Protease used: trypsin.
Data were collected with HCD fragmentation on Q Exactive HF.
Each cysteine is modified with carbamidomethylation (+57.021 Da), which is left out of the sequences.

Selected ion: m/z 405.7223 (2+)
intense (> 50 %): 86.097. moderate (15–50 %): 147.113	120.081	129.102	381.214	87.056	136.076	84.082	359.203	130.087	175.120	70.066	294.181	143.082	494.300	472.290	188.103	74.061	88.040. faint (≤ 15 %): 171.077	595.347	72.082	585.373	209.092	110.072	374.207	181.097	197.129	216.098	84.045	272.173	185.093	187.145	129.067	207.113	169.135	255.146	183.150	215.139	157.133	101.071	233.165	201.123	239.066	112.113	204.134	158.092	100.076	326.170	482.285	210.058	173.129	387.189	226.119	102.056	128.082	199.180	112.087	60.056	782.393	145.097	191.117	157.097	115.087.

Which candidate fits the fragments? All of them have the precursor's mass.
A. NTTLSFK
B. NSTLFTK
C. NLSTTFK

NTTLSFK, listed as A. A count of matched b and y ions gives 6 for A, 1 for B and 2 for C.

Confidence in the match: firm
Identified fragments:
| m/z | ion |
|---|---|
| 74.061 | imm T |
| 84.082 | imm K-NH3 |
| 86.097 | imm L/I |
| 87.056 | a(1) |
| 120.081 | imm F |
| 129.102 | y(1)-H2O |
| 130.087 | y(1)-NH3 |
| 147.113 | y(1) |
| 188.103 | a(2) |
| 216.098 | b(2) |
| 294.181 | y(2) |
| 381.214 | y(3) |
| 494.300 | y(4) |
| 595.347 | y(5) |